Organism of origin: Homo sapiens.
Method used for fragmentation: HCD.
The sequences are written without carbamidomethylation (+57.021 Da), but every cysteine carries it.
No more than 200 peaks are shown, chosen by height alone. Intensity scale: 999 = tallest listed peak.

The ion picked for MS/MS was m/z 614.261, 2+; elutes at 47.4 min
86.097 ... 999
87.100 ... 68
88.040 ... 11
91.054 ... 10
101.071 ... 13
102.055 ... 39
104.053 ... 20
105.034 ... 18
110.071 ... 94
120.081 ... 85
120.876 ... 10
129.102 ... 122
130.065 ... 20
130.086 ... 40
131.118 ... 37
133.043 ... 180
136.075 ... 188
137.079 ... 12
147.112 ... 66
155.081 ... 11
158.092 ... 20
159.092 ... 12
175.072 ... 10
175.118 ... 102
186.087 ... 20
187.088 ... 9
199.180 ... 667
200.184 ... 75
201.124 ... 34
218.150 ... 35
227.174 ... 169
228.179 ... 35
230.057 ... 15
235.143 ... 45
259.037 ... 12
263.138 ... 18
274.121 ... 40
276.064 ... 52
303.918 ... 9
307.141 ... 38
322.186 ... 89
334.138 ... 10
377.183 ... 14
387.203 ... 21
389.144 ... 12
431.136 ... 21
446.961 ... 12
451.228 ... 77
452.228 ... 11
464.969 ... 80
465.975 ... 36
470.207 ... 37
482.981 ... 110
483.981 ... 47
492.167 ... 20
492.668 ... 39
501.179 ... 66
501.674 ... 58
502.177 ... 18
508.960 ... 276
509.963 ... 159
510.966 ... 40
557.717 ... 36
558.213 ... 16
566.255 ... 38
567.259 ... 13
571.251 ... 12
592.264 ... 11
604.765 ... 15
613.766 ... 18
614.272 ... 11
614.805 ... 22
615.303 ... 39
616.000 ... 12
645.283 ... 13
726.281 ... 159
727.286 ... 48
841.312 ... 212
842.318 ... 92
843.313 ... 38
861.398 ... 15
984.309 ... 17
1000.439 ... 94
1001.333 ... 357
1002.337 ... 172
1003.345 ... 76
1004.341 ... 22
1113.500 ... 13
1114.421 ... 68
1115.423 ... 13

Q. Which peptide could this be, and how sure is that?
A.
1) ILCDCDEFR (near certain)

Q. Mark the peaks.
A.
y1: 175.118
y2: 322.186
y3: 451.228
y4: 566.255
y5: 726.281
y6: 841.312
y7: 1001.333
y7^2+: 501.179
y8: 1114.421
y8^2+: 557.717
b2: 227.174
b3: 387.203
y1-NH3: 158.092
y7-NH3: 984.309
y7-H2O^2+: 492.167
a2: 199.180
int. LC: 274.121
int. CD: 276.064
immonium L/I: 86.097
immonium D: 88.040
immonium E: 102.055
immonium F: 120.081
immonium C(cam): 133.043
immonium L/I isotope: 87.100
a2 isotope: 200.184
b2 isotope: 228.179
y3 isotope: 452.228
y4 isotope: 567.259
y5 isotope: 727.286
y6 isotope: 842.318
y7 isotope: 1002.337
y7 2nd isotope: 1003.345
y7 3rd isotope: 1004.341
y8 isotope: 1115.423

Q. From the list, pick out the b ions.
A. b2 and b3.